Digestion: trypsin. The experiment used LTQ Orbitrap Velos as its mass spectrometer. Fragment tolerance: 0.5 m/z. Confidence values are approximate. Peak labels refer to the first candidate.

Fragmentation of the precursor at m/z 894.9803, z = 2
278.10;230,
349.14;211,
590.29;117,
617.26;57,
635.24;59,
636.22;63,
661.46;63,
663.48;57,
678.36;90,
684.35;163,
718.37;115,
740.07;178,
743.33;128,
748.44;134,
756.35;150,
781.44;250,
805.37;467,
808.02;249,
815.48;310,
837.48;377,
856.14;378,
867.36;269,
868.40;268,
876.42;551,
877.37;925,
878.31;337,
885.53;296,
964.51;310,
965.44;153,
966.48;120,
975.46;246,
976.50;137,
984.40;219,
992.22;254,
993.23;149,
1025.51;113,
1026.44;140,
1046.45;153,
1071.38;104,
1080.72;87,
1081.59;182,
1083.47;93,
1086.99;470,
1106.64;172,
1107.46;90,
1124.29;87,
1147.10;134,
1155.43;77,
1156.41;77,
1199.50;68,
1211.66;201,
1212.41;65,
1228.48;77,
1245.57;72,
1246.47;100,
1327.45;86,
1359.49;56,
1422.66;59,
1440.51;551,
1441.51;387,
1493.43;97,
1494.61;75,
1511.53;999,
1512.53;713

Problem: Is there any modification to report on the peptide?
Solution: Yes, record a heavy SILAC label on R17.

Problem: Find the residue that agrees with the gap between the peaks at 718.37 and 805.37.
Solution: Observed 87.00, residue mass 87.03, matched to serine (S).

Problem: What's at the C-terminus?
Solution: Arginine, R.

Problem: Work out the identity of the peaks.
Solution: 278.10 [y2], 349.14 [y3], 590.29 [y5], 718.37 [y6], 805.37 [y7], 975.46 [y9], 1046.45 [y10], 837.48 [y16++], 743.33 [b7], 984.40 [b10], 1071.38 [b11], 1199.50 [b12], 1327.45 [b13], 1440.51 [b14], 1228.48 [y12-H2O], 867.36 [b9-H2O], 1422.66 [b14-H2O], 976.50 [y9 13C], 1441.51 [b14 13C]

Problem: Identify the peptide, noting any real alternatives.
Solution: DLDQASLAAVSQQLAPR[+6.0201]
Est. probability: 0.99
Not ruled out: none in contention

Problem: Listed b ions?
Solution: b7, b10, b11, b12, b13 and b14.

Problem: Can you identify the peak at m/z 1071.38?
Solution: m/z 1071.38 is due to b11, that is, the first 11 residues (DLDQASLAAVS), charge 1+.